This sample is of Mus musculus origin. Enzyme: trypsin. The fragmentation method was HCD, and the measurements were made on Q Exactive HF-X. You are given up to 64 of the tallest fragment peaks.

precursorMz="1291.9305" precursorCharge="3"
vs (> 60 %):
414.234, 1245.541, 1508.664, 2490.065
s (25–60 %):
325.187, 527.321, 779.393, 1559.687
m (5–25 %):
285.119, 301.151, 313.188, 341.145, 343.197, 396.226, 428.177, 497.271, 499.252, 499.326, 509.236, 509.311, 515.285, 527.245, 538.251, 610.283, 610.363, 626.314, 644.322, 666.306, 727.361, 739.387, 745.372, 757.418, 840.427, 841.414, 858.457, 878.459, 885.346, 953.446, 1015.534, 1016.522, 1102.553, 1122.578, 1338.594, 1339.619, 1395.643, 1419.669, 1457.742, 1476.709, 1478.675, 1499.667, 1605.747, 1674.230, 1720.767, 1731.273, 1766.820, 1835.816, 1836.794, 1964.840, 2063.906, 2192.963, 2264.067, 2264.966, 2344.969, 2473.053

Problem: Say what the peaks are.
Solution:
int. TQA: 301.151
int. QAI: 313.188
b3-H2O: 325.187
int. PEN: 341.145
b3: 343.197
b4-H2O: 396.226
b4: 414.234
int. PENS: 428.177
y8-H2O^2: 499.252
a5: 499.326
b5-H2O: 509.311
int. PENSV: 527.245
b5: 527.321
y4: 538.251
b6-H2O: 610.363
y5: 666.306
b7: 757.418
y6: 779.393
b8: 858.457
y7: 878.459
y8: 1015.534
y9: 1102.553
y21^2: 1245.541
y23^2: 1338.594
y11: 1419.669
y12: 1476.709
y26-H2O^2: 1499.667
y26^2: 1508.664
y13: 1605.747
y29^2: 1674.230
y14: 1720.767
y15: 1835.816
y16: 1964.840
y17: 2063.906
y18: 2192.963
y21-NH3: 2473.053
y21: 2490.065

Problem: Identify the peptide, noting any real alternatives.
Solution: LTQAITETPENSVPEAEVEDDEGWMSHVLQFEDK
Confidence in the match: firm

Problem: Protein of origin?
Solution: Spliceosome-associated protein CWC27 homolog (Cwc27, Q3TKY6), residues 393 to 426.